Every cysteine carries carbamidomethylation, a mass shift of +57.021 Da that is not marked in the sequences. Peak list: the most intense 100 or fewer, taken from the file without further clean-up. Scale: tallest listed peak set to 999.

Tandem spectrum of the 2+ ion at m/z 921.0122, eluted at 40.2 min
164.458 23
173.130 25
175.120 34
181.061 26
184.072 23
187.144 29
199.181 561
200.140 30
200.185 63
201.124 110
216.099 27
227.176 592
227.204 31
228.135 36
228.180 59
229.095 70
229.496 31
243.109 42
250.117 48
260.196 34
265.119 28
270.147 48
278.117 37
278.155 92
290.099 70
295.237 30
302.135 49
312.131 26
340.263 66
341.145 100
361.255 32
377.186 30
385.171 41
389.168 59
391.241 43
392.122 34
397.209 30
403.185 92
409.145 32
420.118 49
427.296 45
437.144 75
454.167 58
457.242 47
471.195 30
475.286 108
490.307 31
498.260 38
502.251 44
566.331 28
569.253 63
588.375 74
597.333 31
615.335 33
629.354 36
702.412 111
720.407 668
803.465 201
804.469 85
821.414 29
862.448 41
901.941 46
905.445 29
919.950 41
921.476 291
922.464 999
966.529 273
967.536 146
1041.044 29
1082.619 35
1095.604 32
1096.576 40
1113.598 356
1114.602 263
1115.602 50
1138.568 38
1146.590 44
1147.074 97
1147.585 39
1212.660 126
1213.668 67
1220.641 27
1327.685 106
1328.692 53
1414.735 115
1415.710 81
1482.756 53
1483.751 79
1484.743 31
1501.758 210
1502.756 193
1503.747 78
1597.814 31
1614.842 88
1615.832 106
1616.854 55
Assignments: 260.196 (y2), 475.286 (y4), 588.375 (y5), 702.412 (y6), 803.465 (y7), 966.529 (y8), 1113.598 (y9), 1212.660 (y10), 1327.685 (y11), 1414.735 (y12), 1501.758 (y13), 1614.842 (y14), 227.176 (b2), 340.263 (b3), 427.296 (b4), 629.354 (b6), 1095.604 (y9-H2O), 1096.576 (y9-NH3), 1483.751 (y13-H2O), 1597.814 (y14-NH3), 199.181 (a2), 173.130 (int. LS-CO), 200.140 (int. NL-CO), 201.124 (int. LS), 216.099 (int. TN), 228.135 (int. NL), 265.119 (int. YT), 290.099 (int. SSD), 302.135 (int. SDV), 389.168 (int. SSDV), 403.185 (int. LSSD), 200.185 (a2 13C), 228.180 (b2 13C), 804.469 (y7 13C), 967.536 (y8 13C), 1114.602 (y9 13C), 1115.602 (y9 13C2), 1213.668 (y10 13C), 1328.692 (y11 13C), 1484.743 (y13-H2O 13C), 1502.756 (y13 13C), 1503.747 (y13 13C2), 1615.832 (y14 13C)
What it could be:
* LLLSSDVFYTNLNTLK (prob. 99%)
Mods: none | Chemical formula: C85H137N19O26 | Precursor mass error: +6.3 ppm | Cleavages seen: 12 of 15 | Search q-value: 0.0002 | Order not fixed by the main ion series: N13-T14, L15-K16
Looks chimeric with: GANNNPDQIDIQGDVEHNIVEVIMK (3+), giving 243.109 (b3), 278.155 (y2), 391.241 (y3), 471.195 (b5), 490.307 (y4)

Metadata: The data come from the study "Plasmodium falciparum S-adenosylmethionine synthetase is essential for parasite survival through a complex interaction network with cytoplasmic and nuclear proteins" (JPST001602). Experimental condition: organism: Plasmodium falciparum; strain: NF54; extract: streptavidin pull-down of biotinylated proteins; method: nanoLC-MS/MS Orbitrap Exploris 480 DDA positive mode. Digestion protease: trypsin. Acquired with HCD fragmentation.